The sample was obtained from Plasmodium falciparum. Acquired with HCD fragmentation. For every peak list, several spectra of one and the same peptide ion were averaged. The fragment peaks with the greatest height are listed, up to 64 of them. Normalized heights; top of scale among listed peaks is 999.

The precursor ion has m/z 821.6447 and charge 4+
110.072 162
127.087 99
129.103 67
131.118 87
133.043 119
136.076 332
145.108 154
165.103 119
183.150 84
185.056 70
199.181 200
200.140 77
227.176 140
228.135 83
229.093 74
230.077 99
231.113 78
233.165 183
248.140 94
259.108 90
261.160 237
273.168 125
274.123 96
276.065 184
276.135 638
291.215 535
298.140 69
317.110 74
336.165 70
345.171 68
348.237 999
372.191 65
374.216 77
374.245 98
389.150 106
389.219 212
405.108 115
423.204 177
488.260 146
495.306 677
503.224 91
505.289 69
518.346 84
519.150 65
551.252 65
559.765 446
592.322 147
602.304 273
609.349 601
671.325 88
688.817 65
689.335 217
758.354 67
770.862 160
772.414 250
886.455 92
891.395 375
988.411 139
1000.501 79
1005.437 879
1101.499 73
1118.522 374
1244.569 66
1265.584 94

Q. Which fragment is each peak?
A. 291.215 is y1, 348.237 is y2, 495.306 is y3, 609.349 is y4, 772.414 is y5, 886.455 is y6, 1000.501 is y7, 1244.569 is y9, 273.168 is b1, 374.216 is b2, 488.260 is b3, 602.304 is b4, 689.335 is b5, 891.395 is b7, 1005.437 is b8, 1118.522 is b9, 1265.584 is b10, 592.322 is y4-NH3, 671.325 is b5-H2O, 758.354 is b6-H2O, 988.411 is b8-NH3, 1101.499 is b9-NH3, 199.181 is int(LI-CO), 200.140 is int(NI-CO), 227.176 is int(LI), 228.135 is int(NI), 229.093 is int(NN), 230.077 is int(DN), 233.165 is int(IF-CO), 248.140 is int(FQ-CO), 261.160 is int(IF), 274.123 is int(LC(+57.02)), 276.065 is int(C(+57.02)D), 276.135 is int(FQ), 317.110 is int(SDN), 374.245 is int(FLI), 389.150 is int(LC(+57.02)D), 389.219 is int(IFQ), 405.108 is int(C(+57.02)DE), 423.204 is int(FQF), 519.150 is int(C(+57.02)DEN), 133.043 is Imm-C(cam), 136.076 is Imm-Y, 145.108 is tag ion

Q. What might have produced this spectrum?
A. (+144.10)-QTNNSSDNIFQFLILC(+57.02)DENNYNFGK(+144.10)
Certainty: 0.99

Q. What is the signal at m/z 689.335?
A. m/z 689.335 is labelled b5, which refers to the first 5 residues (QTNNS), charge 1+.

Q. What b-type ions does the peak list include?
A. b1, b2, b3, b4, b5, b7, b8, b9 and b10.

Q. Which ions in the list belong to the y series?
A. y1, y2, y3, y4, y5, y6, y7 and y9.